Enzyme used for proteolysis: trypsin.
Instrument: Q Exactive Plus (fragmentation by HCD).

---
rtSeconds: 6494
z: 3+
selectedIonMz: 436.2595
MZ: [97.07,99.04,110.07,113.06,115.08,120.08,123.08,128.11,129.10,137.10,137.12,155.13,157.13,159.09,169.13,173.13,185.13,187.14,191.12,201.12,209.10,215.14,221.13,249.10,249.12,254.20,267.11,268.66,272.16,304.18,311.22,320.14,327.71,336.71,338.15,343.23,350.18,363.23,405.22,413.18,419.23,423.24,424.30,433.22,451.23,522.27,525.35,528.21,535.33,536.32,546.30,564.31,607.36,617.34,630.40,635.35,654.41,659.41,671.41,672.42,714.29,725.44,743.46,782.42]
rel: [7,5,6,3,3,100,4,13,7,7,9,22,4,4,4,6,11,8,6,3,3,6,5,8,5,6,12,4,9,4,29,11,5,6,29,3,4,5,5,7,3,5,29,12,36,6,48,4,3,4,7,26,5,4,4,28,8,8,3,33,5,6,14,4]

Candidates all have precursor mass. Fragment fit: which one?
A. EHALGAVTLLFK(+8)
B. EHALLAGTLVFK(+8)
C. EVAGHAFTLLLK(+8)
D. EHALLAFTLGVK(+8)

It is D, EHALLAFTLGVK(+8). Matches among the b and y ions: 4 for A, 9 for B, 1 for C and 14 for D.

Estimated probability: 0.99
Fragment assignments: 120.08 -> immonium F, 525.35 -> y5+, 451.23 -> b4+, 672.42 -> y6+, 311.22 -> y3+, 338.15 -> b3+, 424.30 -> y4+, 635.35 -> b6+, 564.31 -> b5+, 155.13 -> y1+, 743.46 -> y7+, 433.22 -> b4-H2O+, 267.11 -> b2+, 185.13 -> internal AL, 320.14 -> b3-H2O+, 272.16 -> internal TLG, 137.12 -> y1-H2O+, 249.10 -> b2-H2O+, 187.14 -> internal TL-CO, 654.41 -> y6-H2O+, 546.30 -> b5-H2O+, 725.44 -> y7-H2O+, 254.20 -> y2+, 336.71 -> y6++, 110.07 -> immonium H, 215.14 -> internal TL, 221.13 -> internal FT-CO, 607.36 -> a6+, 423.24 -> a4+, 327.71 -> y6-H2O++, 249.12 -> internal FT, 363.23 -> y7-H2O++, 536.32 -> a5+, 617.34 -> b6-H2O+, 157.13 -> internal AL-CO, 782.42 -> b7+, 419.23 -> internal FTLG, 209.10 -> internal HA